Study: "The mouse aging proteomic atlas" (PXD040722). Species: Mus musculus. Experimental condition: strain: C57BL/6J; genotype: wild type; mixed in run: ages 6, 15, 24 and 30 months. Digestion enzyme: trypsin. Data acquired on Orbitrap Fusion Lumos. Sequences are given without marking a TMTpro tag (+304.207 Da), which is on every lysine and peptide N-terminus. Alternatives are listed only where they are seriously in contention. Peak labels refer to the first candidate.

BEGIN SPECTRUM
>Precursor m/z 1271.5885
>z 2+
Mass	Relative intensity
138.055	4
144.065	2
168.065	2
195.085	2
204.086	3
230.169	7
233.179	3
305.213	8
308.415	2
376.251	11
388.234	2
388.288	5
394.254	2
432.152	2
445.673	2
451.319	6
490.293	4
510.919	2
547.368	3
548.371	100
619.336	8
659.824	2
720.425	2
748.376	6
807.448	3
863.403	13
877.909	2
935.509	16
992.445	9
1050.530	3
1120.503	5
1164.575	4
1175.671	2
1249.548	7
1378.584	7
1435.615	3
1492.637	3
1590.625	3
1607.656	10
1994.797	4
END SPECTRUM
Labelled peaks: cleaved tag = 305.213 | b1 = 376.251 | y1 = 451.319 | b2 = 490.293 | y2 = 548.371 | b3 = 619.336 | y4 = 720.425 | b4 = 748.376 | y5 = 807.448 | b5 = 863.403 | y7 = 935.509 | b6 = 992.445 | y8 = 1050.530 | b7 = 1120.503 | y10 = 1164.575 | b8 = 1249.548 | b9 = 1378.584 | b10 = 1435.615 | b11 = 1492.637 | b12-NH3 = 1590.625 | b12 = 1607.656 | b17 = 1994.797
Best hit: ANEEDEQEEGGDGASGDPK (0.99)
Modified residues: only the fixed ones
Molecular formula: C90[13C]14H162N24[15N]4O45
Mass error: +1.0 ppm
Source protein: 28 kDa heat- and acid-stable phosphoprotein (Pdap1, Q3UHX2)
Location: 34-52
Species: Mus musculus
Order taken from the database: G13-A14, G16-D17